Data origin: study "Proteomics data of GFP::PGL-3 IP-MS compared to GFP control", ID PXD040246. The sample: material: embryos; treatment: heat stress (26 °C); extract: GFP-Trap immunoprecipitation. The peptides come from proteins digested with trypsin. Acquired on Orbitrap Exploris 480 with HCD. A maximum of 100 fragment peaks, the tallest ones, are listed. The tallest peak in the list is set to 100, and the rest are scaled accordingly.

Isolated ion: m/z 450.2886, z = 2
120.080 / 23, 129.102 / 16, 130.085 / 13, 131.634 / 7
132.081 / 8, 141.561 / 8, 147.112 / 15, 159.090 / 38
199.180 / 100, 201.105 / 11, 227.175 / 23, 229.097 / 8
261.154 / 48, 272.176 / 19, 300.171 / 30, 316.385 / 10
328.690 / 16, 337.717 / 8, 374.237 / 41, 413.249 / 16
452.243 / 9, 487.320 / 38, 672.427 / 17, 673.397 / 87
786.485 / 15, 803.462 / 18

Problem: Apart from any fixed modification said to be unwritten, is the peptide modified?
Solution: Negative.

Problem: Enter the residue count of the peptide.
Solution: 7 amino acid residues.

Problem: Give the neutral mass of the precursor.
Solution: A neutral mass of 898.563 Da follows from (m/z − 1.00728) × 2.

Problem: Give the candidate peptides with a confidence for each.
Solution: LLWLLNK - 99%

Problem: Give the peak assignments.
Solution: 147.112 (y1 +K) | 261.154 (y2 +N) | 374.237 (y3 +L) | 487.320 (y4 +L) | 673.397 (y5 +W) | 786.485 (y6 +L) | 227.175 (b2 +LL) | 413.249 (b3 +W) | 129.102 (y1-H2O) | 130.085 (y1-NH3) | 328.690 (y5-NH3++) | 199.180 (a2) | 272.176 (int LW-CO) | 300.171 (int LW) | 159.090 (imm(W))